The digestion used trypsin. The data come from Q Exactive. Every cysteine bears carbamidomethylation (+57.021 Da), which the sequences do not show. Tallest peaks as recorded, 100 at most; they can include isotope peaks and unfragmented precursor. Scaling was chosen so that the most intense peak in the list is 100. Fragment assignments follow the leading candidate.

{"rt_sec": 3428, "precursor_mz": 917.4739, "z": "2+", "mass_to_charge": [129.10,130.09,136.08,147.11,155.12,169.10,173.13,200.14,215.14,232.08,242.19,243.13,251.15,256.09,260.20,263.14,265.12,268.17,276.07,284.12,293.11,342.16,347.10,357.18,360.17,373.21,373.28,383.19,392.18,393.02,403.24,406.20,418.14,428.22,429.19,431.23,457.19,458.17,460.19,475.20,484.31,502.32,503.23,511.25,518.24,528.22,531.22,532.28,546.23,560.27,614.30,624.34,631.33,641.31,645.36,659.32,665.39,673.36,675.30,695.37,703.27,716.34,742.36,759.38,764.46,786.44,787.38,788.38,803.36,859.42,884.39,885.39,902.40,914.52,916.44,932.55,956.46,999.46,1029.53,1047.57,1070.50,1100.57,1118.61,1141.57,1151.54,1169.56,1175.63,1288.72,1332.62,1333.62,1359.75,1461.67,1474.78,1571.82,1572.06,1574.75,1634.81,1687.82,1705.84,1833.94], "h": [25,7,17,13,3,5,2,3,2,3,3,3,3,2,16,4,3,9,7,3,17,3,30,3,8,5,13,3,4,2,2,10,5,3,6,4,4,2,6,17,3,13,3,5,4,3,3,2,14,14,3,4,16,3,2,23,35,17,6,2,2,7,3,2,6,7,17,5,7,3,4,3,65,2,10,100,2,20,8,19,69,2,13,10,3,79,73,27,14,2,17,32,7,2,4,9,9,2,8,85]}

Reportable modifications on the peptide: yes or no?
No modifications to list.

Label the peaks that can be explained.
147.11 [y1]; 260.20 [y2]; 373.28 [y3]; 502.32 [y4]; 665.39 [y5]; 764.46 [y6]; 932.55 [y8]; 1047.57 [y9]; 1118.61 [y10]; 1175.63 [y11]; 1288.72 [y12]; 1359.75 [y13]; 1474.78 [y14]; 1634.81 [y15]; 1705.84 [y16]; 200.14 [b2]; 360.17 [b3]; 475.20 [b4]; 546.23 [b5]; 659.32 [b6]; 716.34 [b7]; 787.38 [b8]; 902.40 [b9]; 999.46 [b10]; 1070.50 [b11]; 1169.56 [b12]; 1332.62 [b13]; 1461.67 [b14]; 1574.75 [b15]; 129.10 [y1-H2O]; 130.09 [y1-NH3]; 242.19 [y2-H2O]; 484.31 [y4-H2O]; 342.16 [b3-H2O]; 457.19 [b4-H2O]; 458.17 [b4-NH3]; 528.22 [b5-H2O]; 641.31 [b6-H2O]; 884.39 [b9-H2O]; 1151.54 [b12-H2O]; 518.24 [a5]; 631.33 [a6]; 759.38 [a8]; 1141.57 [a12]; 1833.94 [precursor]; 169.10 [int(PA)]; 215.14 [int(EL-CO)]; 232.08 [int(AC)]; 243.13 [int(EL)]; 263.14 [int(VY)]; 265.12 [int(YE-CO)]; 268.17 [int(PAV)]; 276.07 [int(CD)]; 284.12 [int(ADP)]; 293.11 [int(YE)]; 347.10 [int(ACD)]; 357.18 [int(DALG)]; 383.19 [int(DPAV)]; 392.18 [int(VYE)]; 406.20 [int(YEL)]; 418.14 [int(ACDA)]; 431.23 [int(PAVY)]; 460.19 [int(CDAL)]; 560.27 [int(PAVYE)]; 673.36 [int(PAVYEL)]; 136.08 [immonium Y]; 788.38 [b8 M+1]; 1333.62 [b13 M+1]

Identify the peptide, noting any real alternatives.
KACDALGADPAVYELLK
ID confidence: near certain, 99%

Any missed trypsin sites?
Yes; the enzyme missed 1, after K1.

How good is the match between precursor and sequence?
The theoretical value, m/z 917.4744, yields a relative error of -0.5 ppm.

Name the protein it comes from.
Glutamate dehydrogenase (gluD, A0A0B7GUB4, Treponema phagedenis), residues 18 to 34; the same sequence is also encoded elsewhere (other genes: 1).